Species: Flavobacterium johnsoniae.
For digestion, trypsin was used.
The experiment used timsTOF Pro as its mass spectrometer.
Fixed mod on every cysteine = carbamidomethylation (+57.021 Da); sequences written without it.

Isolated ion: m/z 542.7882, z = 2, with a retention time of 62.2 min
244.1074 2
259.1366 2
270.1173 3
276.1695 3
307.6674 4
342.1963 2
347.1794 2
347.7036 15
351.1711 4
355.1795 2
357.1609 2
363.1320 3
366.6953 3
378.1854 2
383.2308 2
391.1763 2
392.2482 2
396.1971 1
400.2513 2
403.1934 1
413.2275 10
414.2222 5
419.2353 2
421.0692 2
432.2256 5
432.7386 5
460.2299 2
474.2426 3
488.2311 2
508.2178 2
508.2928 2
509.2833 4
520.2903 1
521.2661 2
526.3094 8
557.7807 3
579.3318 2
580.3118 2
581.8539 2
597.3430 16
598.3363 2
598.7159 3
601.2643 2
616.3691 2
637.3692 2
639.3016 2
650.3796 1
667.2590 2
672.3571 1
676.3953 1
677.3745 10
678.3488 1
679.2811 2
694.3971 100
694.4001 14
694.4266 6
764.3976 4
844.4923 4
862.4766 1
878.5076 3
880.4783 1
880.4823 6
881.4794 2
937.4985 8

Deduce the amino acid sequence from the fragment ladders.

Charge 2+ and m/z 542.7882 put the neutral mass of the precursor at 1083.562 Da.

Reading from the C-terminal end, the y series starts at water plus a proton (19.018):
y2 276.1695: +257.1517 = a mass that would fit E + K, or R + T
y3 413.2275: +137.0580 = H
y4 526.3094: +113.0819 = L/I
y5 597.3430: +71.0336 = A
y6 694.4001: +97.0571 = P
y7 880.4783: +186.0782 = W
y8 937.4985: +57.0202 = G
MH+ exceeds the last y ion by 147.07, corresponding to F

b series, read from the N-terminus, starting from a proton (1.007):
b? 391.1763: +390.1690 = a stretch of undetermined residues
b? 488.2311: +97.0548 = P
b? 672.3571: +184.1260 = a mass that would fit A + L/I
Delta (MH+ - H2O - last b): 394.20 = a stretch of undetermined residues

The steps fix FGWPALH(257.1517 Da), where a mass stands for residues that they leave open. Read L as L or I.

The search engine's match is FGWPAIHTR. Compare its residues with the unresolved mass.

257.1517: TR, 257.149 by calculation
The whole peptide comes to 1083.561 Da, against 1083.562 measured.

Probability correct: 99%
Labelled peaks: 276.1695 (y(2)), 413.2275 (y(3)), 526.3094 (y(4)), 597.3430 (y(5)), 694.4001 (y(6)), 347.7036 (y(6) 2+), 880.4783 (y(7)), 937.4985 (y(8)), 391.1763 (b(3)), 488.2311 (b(4)), 672.3571 (b(6)), 259.1366 (y(2)-NH3), 396.1971 (y(3)-NH3), 508.2928 (y(4)-H2O), 509.2833 (y(4)-NH3), 579.3318 (y(5)-H2O), 580.3118 (y(5)-NH3), 676.3953 (y(6)-H2O), 677.3745 (y(6)-NH3), 862.4766 (y(7)-H2O), 432.2256 (y(7)-NH3 2+), 355.1795 (int WPA), 520.2903 (int PAIHT)